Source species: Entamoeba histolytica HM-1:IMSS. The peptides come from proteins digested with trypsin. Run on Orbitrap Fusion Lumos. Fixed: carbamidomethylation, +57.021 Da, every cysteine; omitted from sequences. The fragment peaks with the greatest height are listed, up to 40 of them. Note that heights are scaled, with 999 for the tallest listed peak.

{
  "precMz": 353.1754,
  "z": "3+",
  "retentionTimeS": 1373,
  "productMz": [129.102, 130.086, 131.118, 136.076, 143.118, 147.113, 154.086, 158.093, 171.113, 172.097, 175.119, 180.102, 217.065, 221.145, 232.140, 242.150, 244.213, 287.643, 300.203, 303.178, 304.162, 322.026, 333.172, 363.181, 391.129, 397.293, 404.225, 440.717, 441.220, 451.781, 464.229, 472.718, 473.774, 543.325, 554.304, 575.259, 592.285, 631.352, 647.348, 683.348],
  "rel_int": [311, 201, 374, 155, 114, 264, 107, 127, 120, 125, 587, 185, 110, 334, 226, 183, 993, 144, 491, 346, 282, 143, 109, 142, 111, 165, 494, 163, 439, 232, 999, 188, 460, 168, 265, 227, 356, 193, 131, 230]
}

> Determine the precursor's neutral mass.
A neutral mass of 1056.504 Da follows from (m/z − 1.00728) × 3.

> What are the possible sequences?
{"IM(ox)NELHER": 0.99}

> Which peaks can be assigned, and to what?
{"y1": 175.119, "y2": 304.162, "y3": 441.220, "y4": 554.304, "y5": 683.348, "y7++": 472.718, "y1-NH3": 158.093, "y5-H2O++": 333.172, "y7-CH4SO++": 440.717, "internal M(ox)NE": 391.129}